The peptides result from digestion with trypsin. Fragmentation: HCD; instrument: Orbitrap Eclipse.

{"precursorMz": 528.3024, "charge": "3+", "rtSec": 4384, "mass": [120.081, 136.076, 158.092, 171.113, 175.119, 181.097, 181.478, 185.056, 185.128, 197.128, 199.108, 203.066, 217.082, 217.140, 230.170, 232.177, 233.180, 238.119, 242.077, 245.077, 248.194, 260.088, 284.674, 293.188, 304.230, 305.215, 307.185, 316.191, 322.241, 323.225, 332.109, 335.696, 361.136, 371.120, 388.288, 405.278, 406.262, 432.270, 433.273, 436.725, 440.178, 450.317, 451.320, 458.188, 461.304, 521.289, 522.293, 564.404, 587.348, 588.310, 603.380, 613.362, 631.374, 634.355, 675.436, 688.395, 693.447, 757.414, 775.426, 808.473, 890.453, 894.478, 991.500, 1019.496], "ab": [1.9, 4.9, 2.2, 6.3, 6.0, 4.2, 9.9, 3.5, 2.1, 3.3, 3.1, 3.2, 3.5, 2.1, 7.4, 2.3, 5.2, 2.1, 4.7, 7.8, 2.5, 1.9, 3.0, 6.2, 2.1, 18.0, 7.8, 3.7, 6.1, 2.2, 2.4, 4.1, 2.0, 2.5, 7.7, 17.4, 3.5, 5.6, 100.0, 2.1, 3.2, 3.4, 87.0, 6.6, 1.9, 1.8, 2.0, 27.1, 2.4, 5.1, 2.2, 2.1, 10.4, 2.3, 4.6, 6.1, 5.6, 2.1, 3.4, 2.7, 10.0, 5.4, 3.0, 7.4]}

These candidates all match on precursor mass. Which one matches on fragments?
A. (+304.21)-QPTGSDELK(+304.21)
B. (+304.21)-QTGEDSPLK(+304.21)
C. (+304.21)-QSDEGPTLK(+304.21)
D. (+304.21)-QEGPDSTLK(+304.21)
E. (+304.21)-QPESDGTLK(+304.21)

Option A: (+304.21)-QPTGSDELK(+304.21). How many b and y ions match? 10 for A, 5 for B, 4 for C, 4 for D and 4 for E.

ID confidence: confident, 99%
Interpreted peaks: 171.113 (PT-CO internal) | 181.097 (PT-H2O internal) | 185.056 (SD-H2O internal) | 199.108 (PT internal) | 203.066 (SD internal) | 217.082 (DE-CO internal) | 242.077 (GSD-H2O internal) | 245.077 (DE internal) | 260.088 (GSD internal) | 305.215 (tag ion) | 332.109 (SDE internal) | 361.136 (TGSD internal) | 405.278 (a1) | 433.273 (b1) | 451.320 (y1) | 458.188 (PTGSD internal) | 522.293 (p-H2O+++) | 564.404 (y2) | 603.380 (a3) | 613.362 (b3-H2O) | 631.374 (b3) | 675.436 (y3-H2O) | 688.395 (b4) | 693.447 (y3) | 757.414 (b5-H2O) | 775.426 (b5) | 808.473 (y4) | 890.453 (b6) | 991.500 (a7) | 1019.496 (b7)